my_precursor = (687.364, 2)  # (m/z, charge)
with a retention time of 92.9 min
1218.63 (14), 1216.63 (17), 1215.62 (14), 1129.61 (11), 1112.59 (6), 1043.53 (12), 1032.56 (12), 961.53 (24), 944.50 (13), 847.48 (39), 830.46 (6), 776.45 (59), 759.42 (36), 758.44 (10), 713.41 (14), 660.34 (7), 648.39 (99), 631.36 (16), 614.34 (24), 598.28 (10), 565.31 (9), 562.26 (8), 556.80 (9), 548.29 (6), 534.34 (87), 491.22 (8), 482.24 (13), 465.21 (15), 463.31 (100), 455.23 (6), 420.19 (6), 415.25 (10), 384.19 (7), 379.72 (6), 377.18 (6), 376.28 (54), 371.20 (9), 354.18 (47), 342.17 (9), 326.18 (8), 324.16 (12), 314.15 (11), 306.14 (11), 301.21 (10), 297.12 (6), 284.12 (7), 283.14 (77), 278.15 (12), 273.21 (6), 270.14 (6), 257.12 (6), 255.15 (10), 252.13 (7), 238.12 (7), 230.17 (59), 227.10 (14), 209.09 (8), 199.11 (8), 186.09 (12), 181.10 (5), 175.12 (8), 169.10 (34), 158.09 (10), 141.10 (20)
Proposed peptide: (ac)-TTPANAQNASK(tmt)
Confidence: 99%
Elemental formula: C54[13C]4H97N16[15N]O21
Calculated monoisotopic mass: 1372.7149 Da
Matched intensity: 78%
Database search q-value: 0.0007
Precursor neutral mass: 1372.713 Da
Residues the ladder does not order: T1-T2
Annotated peaks: y(1)+ +K(tmt) at 376.28, y(2)+ +S at 463.31, y(3)+ +A at 534.34, y(4)+ +N at 648.39, y(5)+ +Q at 776.45, y(6)+ +A at 847.48, y(7)+ +N at 961.53, y(8)+ +A at 1032.56, y(9)+ +P at 1129.61, y(9)++ at 565.31, b(3)+ +(ac)-TTP at 342.17, b(6)+ +ANA at 598.28, y(4)-NH3+ at 631.36, y(5)-H2O+ at 758.44, y(5)-NH3+ at 759.42, y(5)-H2O++ at 379.72, y(6)-NH3+ at 830.46, y(7)-NH3+ at 944.50, y(9)-NH3+ at 1112.59, y(9)-NH3++ at 556.80, b(2)-H2O+ at 227.10, b(3)-H2O+ at 324.16, internal PA-CO at 141.10, internal AN-CO at 158.09, internal PA at 169.10, internal TP-H2O at 181.10, internal AN at 186.09, internal TP at 199.11, internal TPA-H2O at 252.13, internal ANA at 257.12, internal TPA at 270.14, internal PAN at 283.14, internal NAQ at 314.15, internal PANA at 354.18, internal TPAN at 384.19, internal PANAQ at 482.24, whole tag at 230.17

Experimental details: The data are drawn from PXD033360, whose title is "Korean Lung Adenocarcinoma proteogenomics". This one is from Homo sapiens. Conditions of this sample: material: lung tissue; clinical group: never-smoker lung adenocarcinoma without EGFR or ALK alteration; extract: tryptic peptides, high-pH reversed-phase fraction, global proteome; fraction: 13. The sample was digested using trypsin. Note that the data were acquired on Q Exactive with HCD fragmentation.